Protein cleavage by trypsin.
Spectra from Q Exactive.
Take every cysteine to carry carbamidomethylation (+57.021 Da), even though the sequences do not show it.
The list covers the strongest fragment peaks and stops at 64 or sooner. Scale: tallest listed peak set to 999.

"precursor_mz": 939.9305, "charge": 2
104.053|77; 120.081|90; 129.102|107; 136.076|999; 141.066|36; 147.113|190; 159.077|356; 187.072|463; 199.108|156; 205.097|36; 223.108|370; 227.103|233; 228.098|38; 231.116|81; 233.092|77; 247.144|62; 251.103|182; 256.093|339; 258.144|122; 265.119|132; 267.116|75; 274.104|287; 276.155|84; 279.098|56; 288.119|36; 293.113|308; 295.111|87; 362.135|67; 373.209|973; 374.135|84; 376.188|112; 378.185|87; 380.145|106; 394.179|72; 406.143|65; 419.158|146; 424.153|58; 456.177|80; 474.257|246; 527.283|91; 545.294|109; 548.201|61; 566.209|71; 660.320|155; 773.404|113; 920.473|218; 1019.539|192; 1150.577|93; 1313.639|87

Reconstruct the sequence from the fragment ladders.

The uncharged mass of the precursor at m/z 939.9305 (2+) is 1877.846 Da.

Stepping through the y ions from the C-terminus, beginning from water plus a proton (19.018):
y1 147.113: +128.095 = K
y2 276.155: +129.042 = E
y3 373.209: +97.054 = P
y4 474.257: +101.048 = T
y5 545.294: +71.037 = A
y6 660.320: +115.026 = D
y7 773.404: +113.084 = L/I
y8 920.473: +147.069 = F
y9 1019.539: +99.066 = V
y10 1150.577: +131.038 = M
y11 1313.639: +163.062 = Y
Beyond the last y ion, up to the whole peptide (MH+): 565.21 = a gap of unknown composition

b-ion series, N-terminus onward, starting at 1.007 (a proton):
b? 187.072: +186.065 = maybe W, or A + D, or E + G; order not shown
b? 274.104: +87.032 = S
b? 566.209: +292.105 = maybe E + Y; order not shown

Partial sequence: (186.065 Da)S(292.105 Da)YMVFLDATPEK. Read L as L or I.

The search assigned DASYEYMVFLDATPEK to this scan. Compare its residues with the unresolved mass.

186.065 Da is DA, whose residues add up to 186.064.
292.105 Da is YE, whose residues add up to 292.106.
Whole peptide: calculated 1877.839 Da, measured 1877.846.

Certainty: 99%
Fragment ions: M immonium = 104.05; F immonium = 120.08; y1-H2O = 129.10; Y immonium = 136.08; y1 = 147.11; a2 = 159.08; b2 = 187.07; int. TP = 199.11; int. SY-CO = 223.11; int. PE = 227.10; int. MV = 231.12; int. SY-H2O = 233.09; int. VF = 247.14; int. SY = 251.10; b3-H2O = 256.09; y2-H2O = 258.14; int. YE-CO = 265.12; int. YM-CO = 267.12; b3 = 274.10; y2 = 276.16; int. DAT = 288.12; int. YE = 293.11; int. YM = 295.11; int. SYE-H2O = 362.14; y3 = 373.21; int. FLD = 376.19; int. MVF = 378.19; int. SYE = 380.15; int. YMV = 394.18; int. EYM-H2O = 406.14; b4-H2O = 419.16; int. EYM = 424.15; int. YEY = 456.18; y4 = 474.26; y5-H2O = 527.28; y5 = 545.29; b5-H2O = 548.20; b5 = 566.21; y6 = 660.32; y7 = 773.40; y8 = 920.47; y9 = 1019.54; y10 = 1150.58; y11 = 1313.64